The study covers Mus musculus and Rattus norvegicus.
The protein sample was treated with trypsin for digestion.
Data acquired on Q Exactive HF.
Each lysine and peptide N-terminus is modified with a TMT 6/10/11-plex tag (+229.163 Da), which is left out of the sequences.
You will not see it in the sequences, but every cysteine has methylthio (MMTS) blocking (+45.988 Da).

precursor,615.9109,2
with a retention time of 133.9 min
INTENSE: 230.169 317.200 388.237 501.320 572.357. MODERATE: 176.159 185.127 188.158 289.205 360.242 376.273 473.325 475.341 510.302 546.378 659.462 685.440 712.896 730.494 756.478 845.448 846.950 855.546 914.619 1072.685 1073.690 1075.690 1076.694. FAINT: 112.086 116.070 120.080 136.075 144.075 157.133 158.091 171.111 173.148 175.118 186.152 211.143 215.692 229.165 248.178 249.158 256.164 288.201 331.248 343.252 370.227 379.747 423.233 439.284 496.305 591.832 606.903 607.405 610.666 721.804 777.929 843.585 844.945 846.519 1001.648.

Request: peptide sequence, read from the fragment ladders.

With a charge of 2+, the precursor at m/z 615.9109 amounts to 1229.807 Da as a neutral molecule.

y ladder, read from the C-terminal end, beginning with water plus a proton (19.018):
y1 376.273: +357.255 = K(+229.16)
y2 475.341: +99.068 = V
y3 546.378: +71.037 = A
y4 659.462: +113.084 = L/I
y5 730.494: +71.032 = A
y6 843.585: +113.091 = L/I
y7 914.619: +71.034 = A
Going from the last y ion to the whole peptide (MH+): 316.20 = S with the terminal +229.16

b series, N-terminal end first, starting from the mass of a proton (1.007):
b1 317.200: +316.193 = S with the terminal +229.16
b2 388.237: +71.037 = A
b3 501.320: +113.083 = L/I
b4 572.357: +71.037 = A
b5 685.440: +113.083 = L/I
b6 756.478: +71.038 = A
b7 855.546: +99.068 = V
The whole peptide (MH+ - H2O) lies 357.26 above the last b ion, matching K(+229.16)

Peptide matched to the spectrum: SALALAVK, computed mass 1229.811 Da. The steps do not tell L from I, so the letters chosen there are not shown by the ladders.

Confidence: 99%
Labelled peaks: {"376.273": "y1 +K", "475.341": "y2 +V", "546.378": "y3 +A", "659.462": "y4 +L", "730.494": "y5 +A", "843.585": "y6 +L", "914.619": "y7 +A", "317.200": "b1 +S", "388.237": "b2 +A", "501.320": "b3 +L", "572.357": "b4 +A", "685.440": "b5 +L", "756.478": "b6 +A", "855.546": "b7 +V", "370.227": "b2-H2O", "289.205": "a1", "360.242": "a2", "473.325": "a3", "606.903": "precursor-H2O++", "157.133": "internal AL-CO", "171.111": "internal AV", "185.127": "internal AL", "256.164": "internal ALA", "230.169": "intact tag"}